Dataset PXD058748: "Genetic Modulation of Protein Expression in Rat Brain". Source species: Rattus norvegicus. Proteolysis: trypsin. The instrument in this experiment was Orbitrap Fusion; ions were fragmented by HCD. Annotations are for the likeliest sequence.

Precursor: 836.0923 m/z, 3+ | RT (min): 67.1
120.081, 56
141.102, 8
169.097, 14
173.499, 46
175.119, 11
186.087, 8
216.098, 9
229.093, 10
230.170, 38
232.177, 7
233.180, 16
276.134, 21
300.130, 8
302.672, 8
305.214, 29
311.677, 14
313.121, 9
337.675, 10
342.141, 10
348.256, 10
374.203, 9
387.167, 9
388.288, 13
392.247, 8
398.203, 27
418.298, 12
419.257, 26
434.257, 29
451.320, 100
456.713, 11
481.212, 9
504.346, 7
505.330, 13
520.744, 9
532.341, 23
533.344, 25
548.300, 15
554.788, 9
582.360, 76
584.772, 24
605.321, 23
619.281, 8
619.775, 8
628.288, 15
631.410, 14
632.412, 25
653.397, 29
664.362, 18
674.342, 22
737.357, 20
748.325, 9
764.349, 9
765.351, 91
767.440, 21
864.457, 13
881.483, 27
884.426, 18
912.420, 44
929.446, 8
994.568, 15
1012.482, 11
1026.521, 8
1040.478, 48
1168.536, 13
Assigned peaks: 451.320 = y1 | 582.360 = y2 | 653.397 = y3 | 767.440 = y4 | 881.483 = y5 | 994.568 = y6 | 434.257 = b1 | 548.300 = b2 | 605.321 = b3 | 765.351 = b4 | 912.420 = b5 | 1040.478 = b6 | 1168.536 = b7 | 864.457 = y5-NH3 | 748.325 = b4-NH3 | 737.357 = a4 | 884.426 = a5 | 1012.482 = a6 | 186.087 = int. NA | 216.098 = int. QS | 229.093 = int. NN | 276.134 = int. FQ | 300.130 = int. NNA | 120.081 = immonium F | 305.214 = tag ion
Best hit: (tmtpro)-ENGC(cam)FQQSGSLLNNAMK(tmtpro), confident
PTMs: a TMTpro tag on the N-terminus, carbamidomethylation on C4 and a TMTpro tag on K17; Elemental formula: C93[13C]14H174N26[15N]4O34S2; Mass error: -2.0 ppm; Intensity explained: 57%; Bonds covered: 13 of 16; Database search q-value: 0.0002; Neutral mass: 2505.255 Da; Order not fixed by the main ion series: S8-L11